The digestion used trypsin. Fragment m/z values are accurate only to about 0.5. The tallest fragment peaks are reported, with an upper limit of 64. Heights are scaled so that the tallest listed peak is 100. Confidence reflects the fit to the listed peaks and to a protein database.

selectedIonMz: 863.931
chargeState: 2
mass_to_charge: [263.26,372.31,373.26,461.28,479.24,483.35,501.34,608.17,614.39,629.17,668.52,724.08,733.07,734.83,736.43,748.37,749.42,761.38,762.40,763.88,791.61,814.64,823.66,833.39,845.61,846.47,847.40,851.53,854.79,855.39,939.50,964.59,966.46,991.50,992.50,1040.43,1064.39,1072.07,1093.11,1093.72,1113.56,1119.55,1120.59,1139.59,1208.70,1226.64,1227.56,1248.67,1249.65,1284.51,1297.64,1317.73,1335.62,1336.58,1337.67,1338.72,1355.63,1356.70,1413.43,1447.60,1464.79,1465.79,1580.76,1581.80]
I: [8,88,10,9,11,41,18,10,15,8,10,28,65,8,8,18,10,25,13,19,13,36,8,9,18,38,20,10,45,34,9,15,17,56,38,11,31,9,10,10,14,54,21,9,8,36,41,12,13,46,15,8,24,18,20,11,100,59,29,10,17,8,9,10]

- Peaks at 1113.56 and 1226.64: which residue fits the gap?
  The spacing of 113.08 matches leucine or isoleucine (L/I), whose residue mass is 113.08.

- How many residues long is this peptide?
  Residues: 14.

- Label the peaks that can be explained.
  263.26 [b2] | 372.31 [y3] | 373.26 [y3 iso1] | 461.28 [b4-H2O] | 479.24 [b4] | 501.34 [y4] | 608.17 [b5] | 614.39 [y5] | 668.52 [y11(2+)] | 733.07 [y12(2+)] | 736.43 [b6] | 761.38 [y6] | 762.40 [y6 iso1] | 814.64 [y13(2+)] | 854.79 [precursor-H2O(2+)] | 966.46 [b8] | 991.50 [y8] | 992.50 [y8 iso1] | 1113.56 [b9] | 1119.55 [y9] | 1120.59 [y9 iso1] | 1226.64 [b10] | 1248.67 [y10] | 1317.73 [y11-H2O] | 1335.62 [y11] | 1336.58 [y11 iso1] | 1337.67 [b11-H2O] | 1338.72 [b11-H2O iso1] | 1355.63 [b11] | 1356.70 [b11 iso1] | 1447.60 [y12-NH3] | 1464.79 [y12] | 1465.79 [y12 iso1] | 1580.76 [b13] | 1581.80 [b13 iso1]

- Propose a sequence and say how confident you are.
  VYESEKETFLEPQK 99%